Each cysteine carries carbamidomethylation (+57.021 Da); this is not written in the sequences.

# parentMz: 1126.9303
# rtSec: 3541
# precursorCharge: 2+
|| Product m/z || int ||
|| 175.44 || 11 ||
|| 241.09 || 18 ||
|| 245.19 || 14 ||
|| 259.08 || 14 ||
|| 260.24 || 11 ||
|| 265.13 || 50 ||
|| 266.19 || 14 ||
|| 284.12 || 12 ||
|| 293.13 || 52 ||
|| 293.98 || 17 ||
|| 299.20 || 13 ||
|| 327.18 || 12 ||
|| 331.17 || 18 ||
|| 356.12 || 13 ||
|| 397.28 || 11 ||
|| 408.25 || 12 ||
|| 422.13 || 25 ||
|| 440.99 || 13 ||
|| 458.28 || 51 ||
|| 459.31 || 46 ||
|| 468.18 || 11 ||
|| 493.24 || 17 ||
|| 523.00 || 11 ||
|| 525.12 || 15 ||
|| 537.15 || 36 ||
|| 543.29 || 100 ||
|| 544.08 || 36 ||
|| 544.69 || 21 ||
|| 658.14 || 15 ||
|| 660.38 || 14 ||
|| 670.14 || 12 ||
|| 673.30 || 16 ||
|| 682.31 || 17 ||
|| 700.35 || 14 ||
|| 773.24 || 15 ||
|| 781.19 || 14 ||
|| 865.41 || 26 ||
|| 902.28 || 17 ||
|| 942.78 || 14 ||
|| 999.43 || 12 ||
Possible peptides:
1. YEEDYYEDDEEDDPDALK (0.99)
Mods: none
Formula: C96H129N19O44
Precursor error: +0.9 ppm
Matched intensity: 38%
Measured neutral mass: 2251.846 Da
Residues the ladder does not order: Y1-E2, Y6-E10, P14-D15, A16-K18
Assigned peaks: 265.13 = a2, 293.13 = b2, 331.17 = y3, 422.13 = b3, 537.15 = b4, 543.29 = y5, 700.35 = b5, 773.24 = y7, 902.28 = y8

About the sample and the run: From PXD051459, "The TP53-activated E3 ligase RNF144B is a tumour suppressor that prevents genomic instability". The sample comes from Mus musculus. The enzyme used for digestion was trypsin. MS2 spectra: HCD, acquired on Orbitrap Eclipse. The fragment scans are low resolution (about ±0.5 m/z).